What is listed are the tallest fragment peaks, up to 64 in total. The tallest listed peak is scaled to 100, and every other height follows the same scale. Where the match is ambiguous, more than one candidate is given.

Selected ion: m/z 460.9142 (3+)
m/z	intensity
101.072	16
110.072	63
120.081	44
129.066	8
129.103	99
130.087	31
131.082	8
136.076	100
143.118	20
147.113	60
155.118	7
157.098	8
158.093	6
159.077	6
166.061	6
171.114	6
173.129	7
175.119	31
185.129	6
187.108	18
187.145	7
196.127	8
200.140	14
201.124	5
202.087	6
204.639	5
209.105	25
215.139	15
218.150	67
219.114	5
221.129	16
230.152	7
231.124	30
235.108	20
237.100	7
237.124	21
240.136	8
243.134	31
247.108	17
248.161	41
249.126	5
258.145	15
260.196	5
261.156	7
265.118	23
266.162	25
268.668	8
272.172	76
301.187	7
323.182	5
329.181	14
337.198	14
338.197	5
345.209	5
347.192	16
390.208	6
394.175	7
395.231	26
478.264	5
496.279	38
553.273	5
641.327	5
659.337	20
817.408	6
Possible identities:
- KHAVGAGTYTFTK, 0.99
Modified residues: none | Calculated monoisotopic mass: 1379.7197 Da | Error: +0.7 ppm | Cleavages seen: 8 of 12 | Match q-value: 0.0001 | Species: Neurospora crassa | Neutral mass: 1379.721 Da | Order not shown by the fragments: K1-H2, V4-A6, G7-T8
What each peak is: y1 (147.113) | y2 (248.161) | y3 (395.231) | y4 (496.279) | y5 (659.337) | y7 (817.408) | b2 (266.162) | b3 (337.198) | y1-H2O (129.103) | y1-NH3 (130.087) | y2-H2O (230.152) | y4-H2O (478.264) | y5-H2O (641.327) | H immonium (110.072) | F immonium (120.081) | Y immonium (136.076)

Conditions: Organism: Neurospora crassa. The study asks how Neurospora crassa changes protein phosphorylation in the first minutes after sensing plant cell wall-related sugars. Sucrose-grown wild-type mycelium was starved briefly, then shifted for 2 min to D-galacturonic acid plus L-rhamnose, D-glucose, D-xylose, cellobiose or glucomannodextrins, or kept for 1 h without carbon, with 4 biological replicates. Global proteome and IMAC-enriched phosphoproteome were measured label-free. The enzyme used for digestion was trypsin. Instrument used: Q Exactive.